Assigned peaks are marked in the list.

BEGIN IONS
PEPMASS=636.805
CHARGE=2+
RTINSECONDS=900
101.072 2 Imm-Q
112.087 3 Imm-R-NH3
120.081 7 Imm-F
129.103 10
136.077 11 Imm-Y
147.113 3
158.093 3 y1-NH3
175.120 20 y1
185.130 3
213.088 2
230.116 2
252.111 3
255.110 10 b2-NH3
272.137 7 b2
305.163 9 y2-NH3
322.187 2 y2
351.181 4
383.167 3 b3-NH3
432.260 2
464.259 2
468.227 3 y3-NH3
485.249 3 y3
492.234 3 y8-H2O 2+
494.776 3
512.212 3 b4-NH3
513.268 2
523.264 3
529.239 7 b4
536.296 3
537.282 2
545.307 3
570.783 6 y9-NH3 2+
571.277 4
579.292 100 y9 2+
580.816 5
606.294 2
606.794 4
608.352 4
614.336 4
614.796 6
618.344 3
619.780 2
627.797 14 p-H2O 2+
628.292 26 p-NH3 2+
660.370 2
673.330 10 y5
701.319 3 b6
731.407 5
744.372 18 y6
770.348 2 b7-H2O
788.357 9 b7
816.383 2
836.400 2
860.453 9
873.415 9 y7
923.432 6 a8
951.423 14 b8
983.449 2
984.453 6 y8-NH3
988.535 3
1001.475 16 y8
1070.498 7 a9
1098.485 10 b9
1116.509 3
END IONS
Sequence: DRQEATSYFR
Estimated confidence: 0.99
Modified residues: none
Explained intensity: 76%
Bonds covered: 9 of 9
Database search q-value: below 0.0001
Protein match: Cytochrome C (C3Y92_10325, A0A4P6I1E5)
Protein positions: 101-110
Measured neutral mass: 1271.595 Da

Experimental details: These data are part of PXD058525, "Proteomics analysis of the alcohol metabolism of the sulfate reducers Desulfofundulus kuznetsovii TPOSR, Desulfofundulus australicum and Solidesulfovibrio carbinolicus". Digestion of the proteins employed trypsin. Instrument and fragmentation method: Orbitrap Exploris 480, HCD.